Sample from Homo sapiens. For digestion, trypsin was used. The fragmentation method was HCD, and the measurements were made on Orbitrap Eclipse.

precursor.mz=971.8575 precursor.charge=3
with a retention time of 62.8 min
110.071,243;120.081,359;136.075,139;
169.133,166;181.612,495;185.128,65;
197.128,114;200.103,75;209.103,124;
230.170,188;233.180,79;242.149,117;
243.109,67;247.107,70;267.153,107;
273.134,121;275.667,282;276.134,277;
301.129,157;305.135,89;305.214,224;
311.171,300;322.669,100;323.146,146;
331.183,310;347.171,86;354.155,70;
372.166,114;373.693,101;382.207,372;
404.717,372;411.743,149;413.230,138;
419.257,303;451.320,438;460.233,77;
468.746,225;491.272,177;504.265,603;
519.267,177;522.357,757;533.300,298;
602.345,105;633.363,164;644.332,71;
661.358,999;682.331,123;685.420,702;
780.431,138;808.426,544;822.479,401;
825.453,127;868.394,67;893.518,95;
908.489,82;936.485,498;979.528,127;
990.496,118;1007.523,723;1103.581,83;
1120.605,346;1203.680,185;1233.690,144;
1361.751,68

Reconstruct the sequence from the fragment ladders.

The precursor at m/z 971.8575, charge 3+, has a neutral mass of 2912.551 Da.

Reading the y ions from the C-terminus, with water plus a proton (19.018) as the start:
y1 451.320: +432.302 = K(+304.21)
y2 522.357: +71.037 = A
y3 685.420: +163.063 = Y
y4 822.479: +137.059 = H
y5 893.518: +71.039 = A
y? 1203.680: +310.162 = a gap of unknown composition
Gap between the last y ion and the whole peptide (MH+): 1709.88 = a gap of unknown composition

The b ions, taken from the N-terminus, build up from a proton (1.007):
b1 419.257: +418.250 = N with the terminal +304.21
b2 533.300: +114.043 = N
b3 661.358: +128.058 = Q
b4 808.426: +147.068 = F
b5 936.485: +128.059 = Q
b6 1007.523: +71.038 = A
b7 1120.605: +113.082 = L/I
b8 1233.690: +113.085 = L/I
b9 1361.751: +128.061 = Q

Joining the ladders at b 1361.751 and y 1203.680: 349.13 = a mass that would fit W + Y

The steps fix [+304.2071]-NNQFQALLQ[gap 349.13][gap 310.162]AHYAK[+304.2071], where a mass stands for residues that they leave open. L stands for leucine or isoleucine, which have the same mass.

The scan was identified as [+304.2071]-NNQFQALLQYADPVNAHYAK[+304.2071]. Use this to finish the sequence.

YAD weighs 349.127, for the gap of 349.13.
PVN weighs 310.164, for the gap of 310.162.
Calculated mass 2912.543 Da; observed 2912.551 Da.

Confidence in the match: 0.99
Fragment annotation: y1 +K[+304.2071] 451.320, y2 +A 522.357, y3 +Y 685.420, y4 +H 822.479, y4++ 411.743, y5 +A 893.518, y8 +PVN 1203.680, y8++ 602.345, b1 +[+304.2071]-N 419.257, b2 +N 533.300, b3 +Q 661.358, b4 +F 808.426, b5 +Q 936.485, b6 +A 1007.523, b7 +L 1120.605, b8 +L 1233.690, b9 +Q 1361.751, b3-NH3 644.332, b6-NH3 990.496, b7-NH3 1103.581, a3 633.363, a4 780.431, a5 908.489, a6 979.528, internal PV-CO 169.133, internal AL 185.128, internal PV 197.128, internal QA 200.103, internal AH 209.103, internal LQ 242.149, internal NQ 243.109, internal HY-CO 273.134, internal QF 276.134, internal HY 301.129, internal PVN 311.171, internal NAH 323.146, internal FQA 347.171, internal AHY 372.166, internal PVNA 382.207, internal PVNAH 519.267, internal PVNAHY 682.331, immonium H 110.071, immonium F 120.081, immonium Y 136.075, tag ion 305.214